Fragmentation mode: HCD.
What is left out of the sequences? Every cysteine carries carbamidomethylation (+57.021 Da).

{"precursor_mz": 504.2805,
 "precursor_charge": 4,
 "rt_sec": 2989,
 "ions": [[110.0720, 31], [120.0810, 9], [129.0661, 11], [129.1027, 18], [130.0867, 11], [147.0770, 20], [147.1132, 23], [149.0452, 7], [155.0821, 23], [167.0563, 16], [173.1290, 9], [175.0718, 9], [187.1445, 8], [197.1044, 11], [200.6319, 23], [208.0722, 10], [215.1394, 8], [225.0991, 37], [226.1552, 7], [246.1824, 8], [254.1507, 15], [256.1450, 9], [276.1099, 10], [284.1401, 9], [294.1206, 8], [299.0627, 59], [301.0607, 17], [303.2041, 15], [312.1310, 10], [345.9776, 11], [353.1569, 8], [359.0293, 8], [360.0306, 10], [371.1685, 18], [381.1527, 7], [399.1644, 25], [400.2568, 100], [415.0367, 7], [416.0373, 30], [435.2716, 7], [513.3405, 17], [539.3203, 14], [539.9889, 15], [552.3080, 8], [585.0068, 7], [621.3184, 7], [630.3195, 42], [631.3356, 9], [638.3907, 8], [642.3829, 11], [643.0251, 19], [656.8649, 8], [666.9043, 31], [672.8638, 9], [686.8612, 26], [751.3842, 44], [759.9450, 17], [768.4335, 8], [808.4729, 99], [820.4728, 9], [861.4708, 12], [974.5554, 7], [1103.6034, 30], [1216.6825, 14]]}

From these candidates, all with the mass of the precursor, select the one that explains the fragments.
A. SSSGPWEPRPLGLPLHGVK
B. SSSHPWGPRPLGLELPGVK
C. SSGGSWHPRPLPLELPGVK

Which one? B, SSSHPWGPRPLGLELPGVK. Ion matches (b and y): 6 for A, 19 for B and 12 for C.

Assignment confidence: firm
Identified fragments: Imm-H at 110.0720 | y1-H2O+ at 129.1027 | y1-NH3+ at 130.0867 | a2+ at 147.0770 | y1+ at 147.1132 | internal GP at 155.0821 | b2+ at 175.0718 | internal SH-CO at 197.1044 | y4++ at 200.6319 | internal SH at 225.0991 | y2+ at 246.1824 | internal PGV at 254.1507 | internal PW-CO at 256.1450 | internal PW at 284.1401 | internal SSH-H2O at 294.1206 | y3+ at 303.2041 | internal SSH at 312.1310 | a4+ at 371.1685 | b4-H2O+ at 381.1527 | b4+ at 399.1644 | y4+ at 400.2568 | y5+ at 513.3405 | y15+++ at 539.3203 | y16+++ at 585.0068 | b12-H2O++ at 621.3184 | b12++ at 630.3195 | y12++ at 638.3907 | y6+ at 642.3829 | y18+++ at 643.0251 | y13++ at 666.9043 | b13++ at 686.8612 | b14++ at 751.3842 | y14++ at 759.9450 | y15++ at 808.4729